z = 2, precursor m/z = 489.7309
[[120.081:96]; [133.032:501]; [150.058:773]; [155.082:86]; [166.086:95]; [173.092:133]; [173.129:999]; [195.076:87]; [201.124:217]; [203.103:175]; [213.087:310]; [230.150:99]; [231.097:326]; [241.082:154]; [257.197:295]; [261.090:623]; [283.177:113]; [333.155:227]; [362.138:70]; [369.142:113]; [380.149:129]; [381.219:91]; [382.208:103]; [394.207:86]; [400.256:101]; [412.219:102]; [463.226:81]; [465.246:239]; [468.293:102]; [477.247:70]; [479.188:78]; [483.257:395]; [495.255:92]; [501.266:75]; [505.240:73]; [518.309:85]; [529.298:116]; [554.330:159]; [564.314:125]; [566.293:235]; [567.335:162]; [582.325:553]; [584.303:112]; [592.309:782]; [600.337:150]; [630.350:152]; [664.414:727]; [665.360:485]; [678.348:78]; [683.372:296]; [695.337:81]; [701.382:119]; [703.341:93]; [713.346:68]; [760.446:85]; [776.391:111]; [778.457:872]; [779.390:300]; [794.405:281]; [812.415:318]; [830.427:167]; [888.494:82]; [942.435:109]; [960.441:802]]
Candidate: QEEPGKGSF 0.90
Modifications: none
Formula: C42H63N11O16
Monoisotopic mass: 977.4454 Da
Mass error: +1.9 ppm
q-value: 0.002
Order not fixed by the main ion series: Q1-E3, G5-S8
Interpreted peaks: 592.309 -> y(6), 241.082 -> b(2)-NH3, 369.142 -> b(3)-H2O, 120.081 -> imm F, 166.086 -> y(1), 703.341 -> y(7)-H2O, 495.255 -> y(5), 477.247 -> y(5)-H2O
Probably mixed in: EATKAVTEM, 2+, precursor 490.24. Ions: 150.058 -> y(1), 380.149 -> y(3), 501.266 -> b(5), 600.337 -> b(6), 678.348 -> y(6), 701.382 -> b(7), 830.427 -> b(8)

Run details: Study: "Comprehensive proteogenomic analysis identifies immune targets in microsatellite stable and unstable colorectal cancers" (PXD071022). Taxonomy: Homo sapiens. The sample: material: primary tumor tissue (sigmoid colon); clinical group: colon adenocarcinoma; extract: HLA class I peptides (W6/32 immunoprecipitation). The samples were not digested with a protease. Instrument = Orbitrap Ascend.